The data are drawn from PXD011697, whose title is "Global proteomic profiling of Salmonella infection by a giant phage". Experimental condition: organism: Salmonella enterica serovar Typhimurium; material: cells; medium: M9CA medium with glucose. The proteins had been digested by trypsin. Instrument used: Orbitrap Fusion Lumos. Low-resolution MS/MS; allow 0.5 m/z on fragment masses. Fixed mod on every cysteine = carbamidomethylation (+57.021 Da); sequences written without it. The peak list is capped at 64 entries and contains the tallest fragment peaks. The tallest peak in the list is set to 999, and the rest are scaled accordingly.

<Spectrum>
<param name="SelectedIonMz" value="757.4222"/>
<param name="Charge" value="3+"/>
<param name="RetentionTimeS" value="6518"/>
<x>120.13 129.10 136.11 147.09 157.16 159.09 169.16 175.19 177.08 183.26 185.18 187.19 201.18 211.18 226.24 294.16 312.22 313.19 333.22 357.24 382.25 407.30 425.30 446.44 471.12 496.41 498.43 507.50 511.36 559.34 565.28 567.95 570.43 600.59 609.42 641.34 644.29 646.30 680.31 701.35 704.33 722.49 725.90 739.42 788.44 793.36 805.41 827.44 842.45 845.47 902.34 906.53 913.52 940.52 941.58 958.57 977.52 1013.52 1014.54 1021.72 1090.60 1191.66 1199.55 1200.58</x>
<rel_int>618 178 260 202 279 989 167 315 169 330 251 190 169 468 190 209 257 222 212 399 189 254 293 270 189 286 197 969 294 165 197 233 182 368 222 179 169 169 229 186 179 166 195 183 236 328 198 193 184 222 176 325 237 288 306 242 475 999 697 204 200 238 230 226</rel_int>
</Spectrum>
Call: ALQSLGFQIIWPQNSVDLLK
Probability correct: 99%
Modified residues: none
Chemical formula: C106H168N26O29
Theoretical neutral mass: 2269.2471 Da
Explained intensity: 43%
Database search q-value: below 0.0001
Peak labels: imm F = 120.13 | y1-H2O = 129.10 | y1 = 147.09 | a2 or b3^2 = 157.16 | imm W = 159.09 | b2 = 185.18 | y3^2 = 187.19 | b4-H2O = 382.25 | y9^2 = 507.50 | b6 = 570.43 | y10^2 = 600.59 | y7 = 788.44 | b8-H2O = 827.44 | b8 = 845.47 | b9-H2O or b17-H2O^2 = 940.52 | b9-NH3 = 941.58 | b9 = 958.57 | y9 = 1013.52 | y9 iso1 = 1014.54 | y10 = 1199.55